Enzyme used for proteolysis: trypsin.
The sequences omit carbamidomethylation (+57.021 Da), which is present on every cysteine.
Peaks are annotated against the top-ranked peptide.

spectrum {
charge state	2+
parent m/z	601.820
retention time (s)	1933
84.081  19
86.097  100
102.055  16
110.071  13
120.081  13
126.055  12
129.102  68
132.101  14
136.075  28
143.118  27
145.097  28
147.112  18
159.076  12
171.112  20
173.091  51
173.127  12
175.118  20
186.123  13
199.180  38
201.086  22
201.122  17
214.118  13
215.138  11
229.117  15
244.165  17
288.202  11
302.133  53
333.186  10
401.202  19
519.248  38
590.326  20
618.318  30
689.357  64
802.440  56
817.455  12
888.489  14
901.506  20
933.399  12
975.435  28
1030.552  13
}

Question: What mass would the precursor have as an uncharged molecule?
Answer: First m/z − 1.00728, then × 2: 1201.625 Da.

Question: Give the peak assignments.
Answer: 175.118 -> y1 +R; 333.186 -> y3 +GT; 519.248 -> y5 +GE; 618.318 -> y6 +V; 689.357 -> y7 +A; 802.440 -> y8 +L; 901.506 -> y9 +V; 1030.552 -> y10 +E; 173.091 -> b2 +TA; 302.133 -> b3 +E; 401.202 -> b4 +V; 145.097 -> a2; 143.118 -> internal AV-CO; 159.076 -> internal GT; 171.112 -> internal AV; 201.086 -> internal AE; 201.122 -> internal EV-CO; 229.117 -> internal EV; 86.097 -> imm(L/I); 102.055 -> imm(E)

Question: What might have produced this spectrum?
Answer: TAEVLAVGEGTR
Conf.: 0.99

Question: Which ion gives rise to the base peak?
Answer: The signal at m/z 86.097 is annotated imm(L/I): the immonium ion of leucine or isoleucine.